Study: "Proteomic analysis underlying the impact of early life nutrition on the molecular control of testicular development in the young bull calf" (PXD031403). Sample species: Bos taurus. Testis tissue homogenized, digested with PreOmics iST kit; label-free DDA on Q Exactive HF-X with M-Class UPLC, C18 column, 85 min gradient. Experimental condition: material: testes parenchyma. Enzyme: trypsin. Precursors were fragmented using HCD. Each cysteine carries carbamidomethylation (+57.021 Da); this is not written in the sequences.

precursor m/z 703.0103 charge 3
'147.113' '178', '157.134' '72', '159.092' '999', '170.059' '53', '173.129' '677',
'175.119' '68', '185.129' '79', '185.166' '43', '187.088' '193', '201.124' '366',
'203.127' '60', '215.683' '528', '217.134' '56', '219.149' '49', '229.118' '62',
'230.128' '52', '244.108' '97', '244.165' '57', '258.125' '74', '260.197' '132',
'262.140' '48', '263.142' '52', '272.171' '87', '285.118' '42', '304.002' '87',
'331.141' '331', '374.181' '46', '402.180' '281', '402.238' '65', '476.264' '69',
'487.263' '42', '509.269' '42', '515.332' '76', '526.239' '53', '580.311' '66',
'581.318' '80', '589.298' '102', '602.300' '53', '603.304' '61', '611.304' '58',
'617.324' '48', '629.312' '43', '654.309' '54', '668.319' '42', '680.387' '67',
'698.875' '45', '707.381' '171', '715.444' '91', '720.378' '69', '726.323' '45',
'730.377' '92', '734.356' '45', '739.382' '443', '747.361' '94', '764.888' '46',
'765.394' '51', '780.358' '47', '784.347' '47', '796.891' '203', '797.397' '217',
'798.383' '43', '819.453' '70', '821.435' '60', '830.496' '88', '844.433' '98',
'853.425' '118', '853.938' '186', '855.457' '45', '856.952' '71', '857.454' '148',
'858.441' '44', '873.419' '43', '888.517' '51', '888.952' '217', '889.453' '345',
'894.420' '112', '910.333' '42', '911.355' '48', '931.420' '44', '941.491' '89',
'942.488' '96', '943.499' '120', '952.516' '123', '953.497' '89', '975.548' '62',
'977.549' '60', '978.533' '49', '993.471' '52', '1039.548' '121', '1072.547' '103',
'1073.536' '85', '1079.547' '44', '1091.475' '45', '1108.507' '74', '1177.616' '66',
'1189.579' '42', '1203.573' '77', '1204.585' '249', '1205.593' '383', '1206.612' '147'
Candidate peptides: {"SGWAIDPFGHSPTM(ox)AYLLK": 0.90}
PTMs: oxidation on M14
Molecular formula: C98H143N23O27S
Calculated mass: 2106.0244 Da
Precursor error: -7.3 ppm
Share of listed intensity explained: 40%
Backbone bonds with an ion: 11 of 18
Organism: Bos taurus
Ion assignments: y1 (147.113); imm W (159.092); y2 (260.197); b3 (331.141); a4 (374.181); b4 (402.180); internal-PFGHS (526.239); y11^2 (617.324); b13-H2O^2 (668.319); y13-CH4SO^2 (707.381); y13-H2O^2 (730.377); y13^2 (739.382); y14-CH4SO^2 (764.888); y14-CH4SO^2 isotope (765.394); y14^2 (796.891); y14^2 isotope (797.397); y15-CH4SO^2 (821.435); y15-H2O^2 (844.433); y15^2 (853.425); y7 (855.457); y16-CH4SO^2 (856.952); y8-CH4SO (888.517); y16^2 (888.952); y16^2 isotope (889.453); b9 (931.420); y8 (952.516); y9-CH4SO (975.548); y9 (1039.548)